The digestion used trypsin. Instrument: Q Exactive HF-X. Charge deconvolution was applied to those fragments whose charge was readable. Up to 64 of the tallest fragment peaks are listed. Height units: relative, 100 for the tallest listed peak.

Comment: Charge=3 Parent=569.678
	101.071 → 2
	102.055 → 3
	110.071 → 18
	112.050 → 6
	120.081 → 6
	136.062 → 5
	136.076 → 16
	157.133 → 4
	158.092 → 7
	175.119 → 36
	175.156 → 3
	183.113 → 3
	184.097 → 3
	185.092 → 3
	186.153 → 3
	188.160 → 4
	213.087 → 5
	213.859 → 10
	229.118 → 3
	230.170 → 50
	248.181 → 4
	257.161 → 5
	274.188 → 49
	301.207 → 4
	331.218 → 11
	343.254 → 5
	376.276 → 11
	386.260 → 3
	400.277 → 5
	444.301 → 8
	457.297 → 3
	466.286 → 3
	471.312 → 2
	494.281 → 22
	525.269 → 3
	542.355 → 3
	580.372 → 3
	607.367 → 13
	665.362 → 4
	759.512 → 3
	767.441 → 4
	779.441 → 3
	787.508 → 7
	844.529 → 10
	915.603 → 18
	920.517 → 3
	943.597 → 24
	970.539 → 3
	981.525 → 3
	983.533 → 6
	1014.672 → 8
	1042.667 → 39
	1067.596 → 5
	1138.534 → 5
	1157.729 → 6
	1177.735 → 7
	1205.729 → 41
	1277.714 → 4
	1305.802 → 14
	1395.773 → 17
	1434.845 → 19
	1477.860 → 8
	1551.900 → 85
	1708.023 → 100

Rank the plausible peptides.
[TMT6plex]-AK[TMT6plex]EGVVYVEVR - 99%

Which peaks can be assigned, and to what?
175.119 y1 +R, 274.188 y2 +V, 665.362 y5 +YVE, 920.517 y8 +GVV, 301.207 b1 +[TMT6plex]-A, 787.508 b3 +K[TMT6plex]E, 844.529 b4 +G, 943.597 b5 +V, 1042.667 b6 +V, 1205.729 b7 +Y, 158.092 y1-NH3, 257.161 y2-NH3, 759.512 a3, 915.603 a5, 1014.672 a6, 1177.735 a7, 102.055 immonium E, 136.076 immonium Y, 230.170 whole tag